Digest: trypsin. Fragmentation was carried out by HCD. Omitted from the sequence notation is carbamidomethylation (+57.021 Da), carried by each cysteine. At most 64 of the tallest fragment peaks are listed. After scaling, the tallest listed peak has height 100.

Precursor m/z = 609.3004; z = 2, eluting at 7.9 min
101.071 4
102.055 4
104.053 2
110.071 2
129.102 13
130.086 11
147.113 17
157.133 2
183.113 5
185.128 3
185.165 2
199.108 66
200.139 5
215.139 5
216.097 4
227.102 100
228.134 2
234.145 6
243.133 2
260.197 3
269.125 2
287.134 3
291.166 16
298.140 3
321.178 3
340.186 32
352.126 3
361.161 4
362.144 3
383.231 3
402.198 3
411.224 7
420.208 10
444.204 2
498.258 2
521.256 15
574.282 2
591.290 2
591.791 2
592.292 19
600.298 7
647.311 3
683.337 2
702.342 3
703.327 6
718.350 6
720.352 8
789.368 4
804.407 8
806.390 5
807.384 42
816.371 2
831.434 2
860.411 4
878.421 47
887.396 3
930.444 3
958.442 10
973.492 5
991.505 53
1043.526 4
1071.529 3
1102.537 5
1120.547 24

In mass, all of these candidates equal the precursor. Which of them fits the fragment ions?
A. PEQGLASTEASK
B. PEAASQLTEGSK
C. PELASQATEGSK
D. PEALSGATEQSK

C

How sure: fairly confident
Annotation:
227.102: b2
199.108: a2
991.505: y10
878.421: y9
807.384: y8
340.186: b3
1120.547: y11
592.292: y6
147.113: y1
291.166: y3
521.256: y5
129.102: y1-H2O
130.086: y1-NH3
420.208: y4
720.352: y7
411.224: b4
600.298: precursor-H2O^2+
234.145: y2
703.327: y7-NH3
1102.537: y11-H2O
215.139: int. EL-CO
973.492: y10-H2O
101.071: immonium Q
860.411: y9-H2O
102.055: immonium E
216.097: int. SQ
789.368: y8-H2O
287.134: int. ASQ
383.231: a4
402.198: y4-H2O
185.128: int. LA
702.342: y7-H2O
243.133: int. EL
157.133: int. LA-CO
574.282: y6-H2O
498.258: b5
269.125: int. ASQ-H2O